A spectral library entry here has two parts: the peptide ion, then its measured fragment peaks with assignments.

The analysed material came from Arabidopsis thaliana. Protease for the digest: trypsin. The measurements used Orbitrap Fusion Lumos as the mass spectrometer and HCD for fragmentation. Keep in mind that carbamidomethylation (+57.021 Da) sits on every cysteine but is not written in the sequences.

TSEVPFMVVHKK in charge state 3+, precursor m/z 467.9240
129.102 581 (y1-H2O)
130.065 106
130.086 160 (y1-NH3)
131.082 194
133.043 233
147.113 347 (y1)
159.077 180
159.092 166
159.113 118
161.092 366 (a2)
171.077 147 (b2-H2O)
175.119 101
183.113 118
185.165 151
189.087 341 (b2)
197.129 100
201.124 282
204.134 473
214.083 180
217.082 432
217.134 266
222.645 123
239.067 151
240.134 114
245.129 210
248.161 475
266.162 151
275.209 129 (y2)
284.140 100
300.120 159 (b3-H2O)
301.097 105
318.129 127 (b3)
412.267 198 (y3)
416.215 105
436.243 114 (y7-NH3²⁺)
444.283 865
458.243 122
458.744 127
484.771 999 (y8-NH3²⁺)
493.287 890 (y8²⁺)
506.749 102
511.336 207 (y4)
543.345 137
556.276 194
564.786 348
572.317 150
581.293 119
610.405 226 (y5)
613.828 109
622.831 148
648.813 106
666.347 366
685.400 282
706.374 118
724.335 305
729.429 160
741.445 388 (y6)
765.407 286
840.450 112
860.385 190
871.479 276
888.512 232 (y7)
968.533 432 (y8-NH3)
985.566 438 (y8)
Posterior probability: 0.99